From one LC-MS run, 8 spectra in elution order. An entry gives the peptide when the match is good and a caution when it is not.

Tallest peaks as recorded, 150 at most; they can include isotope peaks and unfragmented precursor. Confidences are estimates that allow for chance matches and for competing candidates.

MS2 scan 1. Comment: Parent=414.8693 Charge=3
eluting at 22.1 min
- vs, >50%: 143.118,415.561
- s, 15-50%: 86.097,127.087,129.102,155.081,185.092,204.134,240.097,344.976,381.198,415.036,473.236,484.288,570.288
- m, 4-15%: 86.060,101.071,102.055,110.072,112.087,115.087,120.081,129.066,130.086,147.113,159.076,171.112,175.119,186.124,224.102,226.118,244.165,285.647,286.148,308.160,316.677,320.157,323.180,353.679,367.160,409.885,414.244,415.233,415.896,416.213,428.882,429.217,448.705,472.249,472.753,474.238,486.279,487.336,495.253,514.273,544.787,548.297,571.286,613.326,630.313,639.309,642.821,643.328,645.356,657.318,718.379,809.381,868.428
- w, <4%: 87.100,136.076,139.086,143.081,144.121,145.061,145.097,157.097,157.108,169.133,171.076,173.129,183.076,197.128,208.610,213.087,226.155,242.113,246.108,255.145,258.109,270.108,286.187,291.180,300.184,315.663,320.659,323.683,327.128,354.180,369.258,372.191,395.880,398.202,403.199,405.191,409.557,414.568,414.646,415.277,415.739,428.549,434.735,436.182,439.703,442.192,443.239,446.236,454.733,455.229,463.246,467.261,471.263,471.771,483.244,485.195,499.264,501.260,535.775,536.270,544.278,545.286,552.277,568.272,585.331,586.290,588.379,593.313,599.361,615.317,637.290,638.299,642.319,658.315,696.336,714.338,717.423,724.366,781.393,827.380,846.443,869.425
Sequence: GLTGSP[Oxidation]GSPGPDGK
Estimated probability: 75%
Alternatives: none found
What each peak is:
mz,ion
86.097,imm. L/I
87.100,imm. L/I iso1
129.102,y1-18
130.086,y1-17
143.118,a2
144.121,a2 iso1
147.113,y1
171.112,b2
186.124,y2-18
204.134,y2
208.610,y4(2+)
224.102,int GSP-18
240.097,int GSP[Oxidation]-18
242.113,int GSP
244.165,a3
246.108,int TGS
258.109,int GSP[Oxidation]
270.108,int GPD
285.647,y6(2+)
286.148,y6(2+) iso1
320.157,y7-18(2+)
320.659,y7-18(2+) iso1
327.128,int GPDG
367.160,int PGPD
398.202,b5-18
405.191,y9-18(2+)
448.705,y10-18(2+)
473.236,y5
474.238,y5 iso1
552.277,y6-18
568.272,b7-18
570.288,y6
571.286,y6 iso1
639.309,y7-18
657.318,y7
658.315,y7 iso1
696.336,y8-18
714.338,y8
809.381,b10-18
827.380,b10

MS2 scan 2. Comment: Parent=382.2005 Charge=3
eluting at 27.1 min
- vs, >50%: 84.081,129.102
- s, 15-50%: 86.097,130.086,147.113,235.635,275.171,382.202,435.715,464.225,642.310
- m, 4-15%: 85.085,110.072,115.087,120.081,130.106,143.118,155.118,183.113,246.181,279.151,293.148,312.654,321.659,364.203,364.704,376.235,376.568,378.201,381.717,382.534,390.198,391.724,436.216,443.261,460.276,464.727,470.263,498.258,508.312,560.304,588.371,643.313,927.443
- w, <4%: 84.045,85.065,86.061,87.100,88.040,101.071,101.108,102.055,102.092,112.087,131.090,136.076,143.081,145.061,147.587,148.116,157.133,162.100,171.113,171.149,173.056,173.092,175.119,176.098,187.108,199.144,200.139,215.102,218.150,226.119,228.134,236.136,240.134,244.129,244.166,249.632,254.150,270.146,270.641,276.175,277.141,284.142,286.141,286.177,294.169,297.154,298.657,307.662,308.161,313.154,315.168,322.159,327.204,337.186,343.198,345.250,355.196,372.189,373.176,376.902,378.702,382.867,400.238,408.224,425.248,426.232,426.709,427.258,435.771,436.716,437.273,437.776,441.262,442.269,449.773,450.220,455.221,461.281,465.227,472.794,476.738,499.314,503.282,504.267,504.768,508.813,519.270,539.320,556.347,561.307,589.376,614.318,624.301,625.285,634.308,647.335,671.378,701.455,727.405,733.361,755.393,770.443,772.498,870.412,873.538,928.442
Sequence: HRGFSGLDGAK
Estimated probability: 99%
Alternatives: none found
Calculated mass: 1143.5785 Da
Explained intensity: 70%
Backbone bonds with an ion: 10 of 10
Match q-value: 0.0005
Cleavage: one end was not made by the enzyme
What each peak is:
mz,ion
84.081,imm. K-17
85.085,imm. K-17 iso1
86.097,imm. L/I
87.100,imm. L/I iso1
88.040,imm. D
101.108,imm. K
110.072,imm. H
112.087,imm. R-17
120.081,imm. F
129.102,y1-18
130.086,y1-17
130.106,y1-18 iso1
131.090,y1-17 iso1
143.118,int GL-28
145.061,int SG
147.113,y1
147.587,b2(2+)
148.116,y1 iso1
171.113,int GL
173.056,int DG
176.098,b3(2+)
200.139,y2-18
218.150,y2
249.632,b4(2+)
275.171,y3
276.175,y3 iso1
277.141,b2-17
284.142,b5-18(2+)
286.141,int GLD
293.148,b5(2+)
294.169,b2
312.654,b6-18(2+)
313.154,b6-18(2+) iso1
315.168,y7-18(2+)
321.659,b6(2+)
322.159,b6(2+) iso1
372.189,y4-18
378.201,b7(2+)
378.702,b7(2+) iso1
382.202,p(3+)
382.534,p(3+) iso1
382.867,p(3+) iso2
390.198,y4
426.709,b8-18(2+)
435.715,b8(2+)
436.216,b8(2+) iso1
436.716,b8(2+) iso2
455.221,b9-18(2+)
464.225,b9(2+)
464.727,b9(2+) iso1
465.227,b9(2+) iso2
470.263,a4
498.258,b4
503.282,y5
504.267,y10(2+)
504.768,y10(2+) iso1
560.304,y6
561.307,y6 iso1
614.318,a6
624.301,b6-18
625.285,b6-17
642.310,b6
643.313,b6 iso1
647.335,y7
755.393,b7
927.443,b9
928.442,b9 iso1

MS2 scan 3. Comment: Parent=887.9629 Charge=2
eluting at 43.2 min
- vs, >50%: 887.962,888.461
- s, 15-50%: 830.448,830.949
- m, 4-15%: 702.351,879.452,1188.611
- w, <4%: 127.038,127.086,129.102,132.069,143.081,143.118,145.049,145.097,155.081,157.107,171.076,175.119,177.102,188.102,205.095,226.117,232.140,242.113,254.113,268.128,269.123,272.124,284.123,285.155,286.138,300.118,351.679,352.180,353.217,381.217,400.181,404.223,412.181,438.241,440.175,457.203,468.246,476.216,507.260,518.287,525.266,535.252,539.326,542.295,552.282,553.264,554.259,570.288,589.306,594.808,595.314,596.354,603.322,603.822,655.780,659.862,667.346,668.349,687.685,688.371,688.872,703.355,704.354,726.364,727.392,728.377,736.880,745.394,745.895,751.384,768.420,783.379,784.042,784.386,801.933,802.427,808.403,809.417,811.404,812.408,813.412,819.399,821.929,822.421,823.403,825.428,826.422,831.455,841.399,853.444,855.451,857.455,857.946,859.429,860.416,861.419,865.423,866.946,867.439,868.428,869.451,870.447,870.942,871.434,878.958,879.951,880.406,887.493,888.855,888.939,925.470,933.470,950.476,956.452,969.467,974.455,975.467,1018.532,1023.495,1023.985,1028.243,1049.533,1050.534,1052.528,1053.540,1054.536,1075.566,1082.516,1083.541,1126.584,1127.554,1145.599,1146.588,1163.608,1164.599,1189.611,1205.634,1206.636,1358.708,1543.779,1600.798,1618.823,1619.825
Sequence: DGLNGLP[Oxidation]GPIGP[Oxidation]P[Oxidation]GPRGR
Estimated probability: 35%
Alternatives: DGLNGLP[Oxidation]GPIGPP[Oxidation]GP[Oxidation]RGR 35%
Localization is not certain.
What each peak is (top candidate):
mz,ion
127.086,int GP-28
143.081,int P[Oxidation]G-28
155.081,int GP
157.107,y1-18
171.076,int P[Oxidation]G
175.119,y1
232.140,y2
268.128,b3-18
284.123,int GP[Oxidation]P[Oxidation]
285.155,int GLN
286.138,b3
400.181,b4
440.175,b5-17
457.203,b5
518.287,y10(2+)
542.295,a6
553.264,b6-17
570.288,b6
594.808,y12-17(2+)
595.314,y12-17(2+) iso1
603.322,y12(2+)
603.822,y12(2+) iso1
659.862,y13(2+)
688.371,y14(2+)
688.872,y14(2+) iso1
736.880,y15-17(2+)
745.394,y15(2+)
745.895,y15(2+) iso1
751.384,y7-17
801.933,y16(2+)
802.427,y16(2+) iso1
808.403,y8-17
819.399,b9-18
821.929,y17-17(2+)
825.428,y8
830.448,y17(2+)
830.949,y17(2+) iso1
831.455,y17(2+) iso2
878.958,p-18(2+)
879.452,p-17(2+)
879.951,p-17(2+) iso1
887.962,p(2+)
888.461,p(2+) iso1
933.470,b10-17
1018.532,y10-17
1075.566,y11-17
1188.611,y12-17
1189.611,y12-17 iso1
1205.634,y12
1206.636,y12 iso1
1358.708,y14-17
1543.779,b16
1600.798,b17

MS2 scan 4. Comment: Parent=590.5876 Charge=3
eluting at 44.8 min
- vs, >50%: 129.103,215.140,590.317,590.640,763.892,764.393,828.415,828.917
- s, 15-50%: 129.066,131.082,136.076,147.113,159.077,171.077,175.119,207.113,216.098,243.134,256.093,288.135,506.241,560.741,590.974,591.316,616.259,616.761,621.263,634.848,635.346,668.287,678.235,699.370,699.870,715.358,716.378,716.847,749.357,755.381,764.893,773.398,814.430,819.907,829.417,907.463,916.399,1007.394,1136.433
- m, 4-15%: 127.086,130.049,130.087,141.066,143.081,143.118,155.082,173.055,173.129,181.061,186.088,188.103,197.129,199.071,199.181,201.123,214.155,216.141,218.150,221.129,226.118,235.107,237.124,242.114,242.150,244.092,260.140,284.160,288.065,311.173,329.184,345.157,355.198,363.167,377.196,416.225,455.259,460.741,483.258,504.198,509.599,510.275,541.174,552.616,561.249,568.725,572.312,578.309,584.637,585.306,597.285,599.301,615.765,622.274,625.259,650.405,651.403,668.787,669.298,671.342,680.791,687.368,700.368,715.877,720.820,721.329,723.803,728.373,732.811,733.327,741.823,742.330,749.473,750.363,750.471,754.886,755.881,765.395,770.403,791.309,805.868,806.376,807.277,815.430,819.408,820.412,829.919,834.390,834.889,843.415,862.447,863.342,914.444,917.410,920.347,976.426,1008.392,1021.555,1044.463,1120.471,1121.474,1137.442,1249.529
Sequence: GTFSQLSELHC[Glutathione]DK
Estimated probability: 85%
Alternatives: none found
Calculated mass: 1768.7396 Da
Explained intensity: 15%
Backbone bonds with an ion: 7 of 12
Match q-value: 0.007
What each peak is:
mz,ion
129.103,y1-18
130.087,y1-17
131.082,a2
141.066,b2-18
147.113,y1
159.077,b2
288.135,b3-18
568.725,y7(2+)
616.259,y8-18(2+)
616.761,y8-18(2+) iso1
625.259,y8(2+)
680.791,y9-17(2+)
723.803,y10-18(2+)
732.811,y10(2+)
807.277,y4
920.347,y5
1136.433,y7
1137.442,y7 iso1
1249.529,y8

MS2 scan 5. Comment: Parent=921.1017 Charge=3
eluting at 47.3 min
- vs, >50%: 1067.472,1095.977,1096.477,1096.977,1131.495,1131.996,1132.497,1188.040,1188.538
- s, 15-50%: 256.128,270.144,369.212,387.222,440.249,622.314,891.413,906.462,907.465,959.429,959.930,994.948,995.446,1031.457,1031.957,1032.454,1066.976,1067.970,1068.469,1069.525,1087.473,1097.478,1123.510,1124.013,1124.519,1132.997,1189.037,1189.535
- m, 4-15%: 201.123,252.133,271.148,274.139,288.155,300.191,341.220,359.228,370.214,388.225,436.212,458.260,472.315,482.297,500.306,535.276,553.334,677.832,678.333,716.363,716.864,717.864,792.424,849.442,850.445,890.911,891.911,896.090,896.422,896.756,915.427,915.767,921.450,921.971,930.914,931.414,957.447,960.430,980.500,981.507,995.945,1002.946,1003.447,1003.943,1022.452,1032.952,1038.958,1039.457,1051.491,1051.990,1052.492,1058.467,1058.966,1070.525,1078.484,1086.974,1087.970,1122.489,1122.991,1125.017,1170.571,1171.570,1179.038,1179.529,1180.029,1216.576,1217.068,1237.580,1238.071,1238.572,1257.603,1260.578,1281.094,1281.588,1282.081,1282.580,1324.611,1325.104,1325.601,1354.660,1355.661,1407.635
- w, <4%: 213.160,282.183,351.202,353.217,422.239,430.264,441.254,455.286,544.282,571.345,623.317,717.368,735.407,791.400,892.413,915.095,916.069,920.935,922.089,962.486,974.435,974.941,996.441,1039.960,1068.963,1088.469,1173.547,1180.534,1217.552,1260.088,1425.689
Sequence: ISSVLAGGSC[Glutathione]RAPSTYGGGLSVSSSR
Estimated probability: 85%
Alternatives: none found
Calculated mass: 2760.2807 Da
Explained intensity: 71%
Backbone bonds with an ion: 21 of 25
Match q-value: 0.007
What each peak is:
mz,ion
201.123,b2
213.160,int VL
256.128,int APS
270.144,b3-18
271.148,b3-18 iso1
274.139,int SSV
282.183,int SVL-18
288.155,b3
300.191,int SVL
341.220,int VLAG
359.228,a4
369.212,b4-18
370.214,b4-18 iso1
387.222,b4
388.225,b4 iso1
436.212,y4
472.315,a5
482.297,b5-18
500.306,b5
535.276,y5
553.334,b6-18
571.345,b6
622.314,y6
623.317,y6 iso1
677.832,y14(2+)
678.333,y14(2+) iso1
735.407,y7
791.400,y16(2+)
792.424,y8
849.442,y9
850.445,y9 iso1
906.462,y10
907.465,y10 iso1
915.095,p-18(3+)
915.427,p-18(3+) iso1
915.767,p-18(3+) iso2
1038.958,y18(2+)
1039.457,y18(2+) iso1
1039.960,y18(2+) iso2
1058.467,y19-18(2+)
1058.966,y19-18(2+) iso1
1067.472,y19(2+)
1067.970,y19(2+) iso1
1068.469,y19(2+) iso2
1068.963,y19(2+) iso3
1069.525,y11
1070.525,y11 iso1
1086.974,y20-18(2+)
1087.473,y20-18(2+) iso1
1087.970,y20-18(2+) iso2
1088.469,y20-18(2+) iso3
1095.977,y20(2+)
1096.477,y20(2+) iso1
1096.977,y20(2+) iso2
1097.478,y20(2+) iso3
1122.489,y21-18(2+)
1122.991,y21-18(2+) iso1
1131.495,y21(2+)
1131.996,y21(2+) iso1
1132.497,y21(2+) iso2
1132.997,y21(2+) iso3
1170.571,y12
1171.570,y12 iso1
1179.038,y22-18(2+)
1179.529,y22-18(2+) iso1
1180.029,y22-18(2+) iso2
1180.534,y22-18(2+) iso3
1188.040,y22(2+)
1188.538,y22(2+) iso1
1189.037,y22(2+) iso2
1189.535,y22(2+) iso3
1237.580,y23(2+)
1238.071,y23(2+) iso1
1238.572,y23(2+) iso2
1257.603,y13
1281.094,y24(2+)
1281.588,y24(2+) iso1
1282.081,y24(2+) iso2
1282.580,y24(2+) iso3
1324.611,y25(2+)
1325.104,y25(2+) iso1
1325.601,y25(2+) iso2
1354.660,y14
1355.661,y14 iso1
1407.635,b12
1425.689,y15

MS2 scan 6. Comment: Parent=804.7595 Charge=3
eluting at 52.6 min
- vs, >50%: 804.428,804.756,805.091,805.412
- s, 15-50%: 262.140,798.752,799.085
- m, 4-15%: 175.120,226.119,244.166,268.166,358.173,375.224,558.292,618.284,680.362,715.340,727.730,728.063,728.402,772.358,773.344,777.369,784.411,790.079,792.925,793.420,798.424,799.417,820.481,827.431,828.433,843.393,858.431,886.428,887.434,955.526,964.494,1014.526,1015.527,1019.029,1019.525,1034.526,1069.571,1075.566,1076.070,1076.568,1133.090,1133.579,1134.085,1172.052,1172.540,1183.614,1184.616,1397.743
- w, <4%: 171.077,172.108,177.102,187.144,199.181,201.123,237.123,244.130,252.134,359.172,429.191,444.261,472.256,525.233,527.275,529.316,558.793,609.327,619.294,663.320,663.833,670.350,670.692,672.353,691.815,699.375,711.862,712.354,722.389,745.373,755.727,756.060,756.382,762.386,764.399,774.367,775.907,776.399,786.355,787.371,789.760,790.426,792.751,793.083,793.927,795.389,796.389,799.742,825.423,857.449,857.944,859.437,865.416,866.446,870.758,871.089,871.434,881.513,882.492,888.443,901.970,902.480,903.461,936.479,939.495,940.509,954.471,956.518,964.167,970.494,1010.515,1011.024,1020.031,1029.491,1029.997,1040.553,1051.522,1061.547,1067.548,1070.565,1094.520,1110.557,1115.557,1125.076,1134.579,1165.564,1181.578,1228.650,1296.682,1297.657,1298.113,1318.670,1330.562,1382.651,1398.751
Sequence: TQEREQIMVLNNKFASFIDK via the M+1 peak
Estimated probability: 90%
Alternatives: none found
Calculated mass: 2410.2315 Da
Explained intensity: 26%
Backbone bonds with an ion: 11 of 19
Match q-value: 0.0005
What each peak is:
mz,ion
244.130,y2-18
262.140,y2
375.224,y3
609.327,y5
663.320,b11-17(2+)
680.362,y6
772.358,b6
784.411,b13-17(2+)
792.925,b13(2+)
793.420,b13(2+) iso1
793.927,b13(2+) iso2
798.424,p-18(3+)
798.752,p-17(3+)
799.085,p-17(3+) iso1
799.417,p-17(3+) iso2
827.431,y7
828.433,y7 iso1
857.449,b14-18(2+)
857.944,b14-17(2+)
866.446,b14(2+)
901.970,b15(2+)
902.480,b15(2+) iso1
936.479,b16-18(2+)
955.526,y8
1010.515,b17-17(2+)
1011.024,b17-17(2+) iso1
1019.029,b17(2+)
1019.525,b17(2+) iso1
1020.031,b17(2+) iso2
1069.571,y9
1070.565,y9 iso1
1075.566,b18(2+)
1076.070,b18(2+) iso1
1076.568,b18(2+) iso2
1115.557,b9
1133.090,b19(2+)
1183.614,y10
1184.616,y10 iso1
1228.650,b10
1296.682,y11

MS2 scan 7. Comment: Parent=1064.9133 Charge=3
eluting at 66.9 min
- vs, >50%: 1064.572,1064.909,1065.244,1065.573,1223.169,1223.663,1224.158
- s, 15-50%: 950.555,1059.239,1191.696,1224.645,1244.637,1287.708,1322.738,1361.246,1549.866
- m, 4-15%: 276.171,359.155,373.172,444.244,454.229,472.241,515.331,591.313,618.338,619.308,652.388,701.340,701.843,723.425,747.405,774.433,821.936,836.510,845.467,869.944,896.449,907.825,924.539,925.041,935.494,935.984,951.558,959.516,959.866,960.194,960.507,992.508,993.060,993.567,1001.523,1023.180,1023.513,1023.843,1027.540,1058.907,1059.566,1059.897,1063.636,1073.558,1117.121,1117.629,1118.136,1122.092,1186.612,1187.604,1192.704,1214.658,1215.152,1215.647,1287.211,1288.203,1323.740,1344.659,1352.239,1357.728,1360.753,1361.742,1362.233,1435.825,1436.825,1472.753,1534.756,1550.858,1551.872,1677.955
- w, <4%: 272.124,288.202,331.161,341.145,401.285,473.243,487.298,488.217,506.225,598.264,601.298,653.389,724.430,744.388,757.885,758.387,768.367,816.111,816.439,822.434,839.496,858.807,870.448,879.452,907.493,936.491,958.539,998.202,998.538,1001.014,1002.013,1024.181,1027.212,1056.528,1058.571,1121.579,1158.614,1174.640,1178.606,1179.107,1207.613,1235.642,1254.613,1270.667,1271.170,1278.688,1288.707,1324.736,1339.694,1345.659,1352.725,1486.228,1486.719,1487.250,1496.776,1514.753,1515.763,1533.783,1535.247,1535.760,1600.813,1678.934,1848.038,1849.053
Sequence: LSDGVFKPDTFHGLKNLMQLNLAHNILR via the M+1 peak
Estimated probability: 99%
Alternatives: none found
Calculated mass: 3190.7074 Da
Explained intensity: 79%
Backbone bonds with an ion: 21 of 27
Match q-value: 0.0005
What each peak is:
mz,ion
272.124,int DGV
276.171,int FK
288.202,y2
359.155,int SDGV
373.172,b4
401.285,y3
444.244,a5
454.229,b5-18
472.241,b5
473.243,b5 iso1
515.331,y4
591.313,a6
598.264,int PDTFH
601.298,b6-18
619.308,b6
652.388,y5
653.389,y5 iso1
701.340,b13(2+)
701.843,b13(2+) iso1
723.425,y6
724.430,y6 iso1
747.405,b7
757.885,b14(2+)
758.387,b14(2+) iso1
821.936,b15(2+)
822.434,b15(2+) iso1
836.510,y7
869.944,b16-18(2+)
870.448,b16-18(2+) iso1
924.539,y16(2+)
925.041,y16(2+) iso1
935.494,b17(2+)
950.555,y8
951.558,y8 iso1
992.508,b18-17(2+)
993.060,y17(2+)
993.567,y17(2+) iso1
1001.014,b18(2+)
1001.523,b18(2+) iso1
1056.528,b19-17(2+)
1058.571,p-18(3+)
1058.907,p-17(3+)
1059.239,p-17(3+) iso1
1059.566,p-17(3+) iso2
1059.897,p-17(3+) iso3
1064.572,p(3+)
1064.909,p(3+) iso1
1065.244,p(3+) iso2
1065.573,p(3+) iso3
1117.121,y19(2+)
1117.629,y19(2+) iso1
1118.136,y19(2+) iso2
1121.579,b20(2+)
1174.640,y20(2+)
1178.606,b21(2+)
1179.107,b21(2+) iso1
1191.696,y10
1192.704,y10 iso1
1207.613,b11
1214.658,y21-17(2+)
1215.152,y21-17(2+) iso1
1215.647,y21-17(2+) iso2
1223.169,y21(2+)
1223.663,y21(2+) iso1
1224.158,y21(2+) iso2
1270.667,b23(2+)
1271.170,b23(2+) iso1
1278.688,y22-17(2+)
1287.211,y22(2+)
1287.708,y22(2+) iso1
1288.203,y22(2+) iso2
1288.707,y22(2+) iso3
1322.738,y11
1323.740,y11 iso1
1324.736,y11 iso2
1344.659,b12
1345.659,b12 iso1
1352.239,y23-17(2+)
1360.753,y23(2+)
1361.246,y23(2+) iso1
1361.742,y23(2+) iso2
1362.233,y23(2+) iso3
1435.825,y12
1436.825,y12 iso1
1514.753,b14
1515.763,b14 iso1
1549.866,y13
1550.858,y13 iso1
1551.872,y13 iso2
1677.955,y14
1848.038,y16
1849.053,y16 iso1

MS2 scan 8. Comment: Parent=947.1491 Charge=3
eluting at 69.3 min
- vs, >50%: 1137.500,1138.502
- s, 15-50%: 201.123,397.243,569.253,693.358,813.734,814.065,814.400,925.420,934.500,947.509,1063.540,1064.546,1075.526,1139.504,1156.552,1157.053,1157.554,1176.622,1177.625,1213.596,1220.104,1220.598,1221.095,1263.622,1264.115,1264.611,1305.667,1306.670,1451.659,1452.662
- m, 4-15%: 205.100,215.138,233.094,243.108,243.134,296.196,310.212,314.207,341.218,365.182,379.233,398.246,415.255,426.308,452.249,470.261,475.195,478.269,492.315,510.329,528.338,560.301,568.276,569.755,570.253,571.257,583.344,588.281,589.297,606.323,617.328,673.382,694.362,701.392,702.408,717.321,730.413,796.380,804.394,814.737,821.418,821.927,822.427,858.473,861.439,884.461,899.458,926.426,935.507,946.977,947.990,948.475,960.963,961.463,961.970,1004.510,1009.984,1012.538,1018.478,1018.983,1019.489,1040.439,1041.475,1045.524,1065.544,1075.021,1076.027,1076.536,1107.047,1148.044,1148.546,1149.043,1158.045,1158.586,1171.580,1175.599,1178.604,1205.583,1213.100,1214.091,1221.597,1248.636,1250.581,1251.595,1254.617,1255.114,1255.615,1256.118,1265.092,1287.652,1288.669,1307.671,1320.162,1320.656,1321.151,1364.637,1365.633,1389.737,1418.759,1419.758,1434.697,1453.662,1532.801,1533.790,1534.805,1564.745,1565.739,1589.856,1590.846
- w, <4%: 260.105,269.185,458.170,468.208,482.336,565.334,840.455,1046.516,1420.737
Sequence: SEISELRRTM[Oxidation]Q[Deamidated]ALEIELQSQLSMK via the M+2 peak
Estimated probability: 65%
Alternatives: SEISELRRTM[Oxidation]QALEIELQSQLSMK via the M+3 peak 20%
Either deamidation, or the instrument picked a heavier isotope.
What each peak is (top candidate):
mz,ion
365.182,y3
478.269,y4
589.297,y5-17
606.323,y5
693.358,y6
694.362,y6 iso1
804.394,y7-17
821.418,y7
822.427,y7 iso1
934.500,y8
935.507,y8 iso1
1045.524,y9-18
1063.540,y9
1064.546,y9 iso1
1065.544,y9 iso2
1171.580,b20-18(2+)
1176.622,y10
1177.625,y10 iso1
1287.652,y11-18
1305.667,y11
1306.670,y11 iso1
1307.671,y11 iso2
1418.759,y12
1419.758,y12 iso1

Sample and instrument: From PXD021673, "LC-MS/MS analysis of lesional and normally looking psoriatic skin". The sample comes from Homo sapiens. Punch biopsies homogenised in liquid nitrogen, SDC lysis with TCEP/chloroacetamide, trypsin digestion, SDB-RPS StageTip cleanup; nano-LC on C18 column (55 min gradient), Q Exactive Plus DDA with HCD, label-free MaxQuant quantification. Conditions of this sample: material: healthy skin; clinical group: healthy volunteer. Proteins were subjected to digestion with trypsin. The peptide ions were fragmented by HCD.